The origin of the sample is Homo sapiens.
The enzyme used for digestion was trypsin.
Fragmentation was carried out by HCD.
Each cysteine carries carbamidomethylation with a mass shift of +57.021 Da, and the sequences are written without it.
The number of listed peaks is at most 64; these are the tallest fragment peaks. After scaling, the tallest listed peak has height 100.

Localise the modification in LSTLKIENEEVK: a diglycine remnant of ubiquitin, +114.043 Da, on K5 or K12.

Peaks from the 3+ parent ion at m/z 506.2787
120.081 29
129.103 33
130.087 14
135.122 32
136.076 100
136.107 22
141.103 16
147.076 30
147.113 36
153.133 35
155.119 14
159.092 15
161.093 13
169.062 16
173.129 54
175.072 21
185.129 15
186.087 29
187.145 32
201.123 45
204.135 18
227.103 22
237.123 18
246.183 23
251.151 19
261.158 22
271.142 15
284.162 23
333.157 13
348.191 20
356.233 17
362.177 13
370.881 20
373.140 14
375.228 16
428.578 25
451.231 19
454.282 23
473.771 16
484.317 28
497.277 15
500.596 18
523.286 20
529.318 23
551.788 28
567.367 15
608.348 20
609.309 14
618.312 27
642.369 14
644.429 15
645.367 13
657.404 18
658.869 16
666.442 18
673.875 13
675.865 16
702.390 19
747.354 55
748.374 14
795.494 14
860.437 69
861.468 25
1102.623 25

The modification must be on K5, not on K12, to fit y1 at 147.113, y6 at 747.354 and y7 at 860.437. The location is K5: LSTLK(+114.04)IENEEVK.

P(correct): 99%
Fragment matches: y1-18 at 129.10, y1-17 at 130.09, y1 at 147.11, a2 at 173.13, b2 at 201.12, y2 at 246.18, b3-18 at 284.16, ENE internal at 373.14, y3 at 375.23, precursor-17^3 at 500.60, y8^2 at 551.79, y9^2 at 608.35, y5 at 618.31, b5 at 657.40, y10^2 at 658.87, y11^2 at 702.39, y6 at 747.35, y7 at 860.44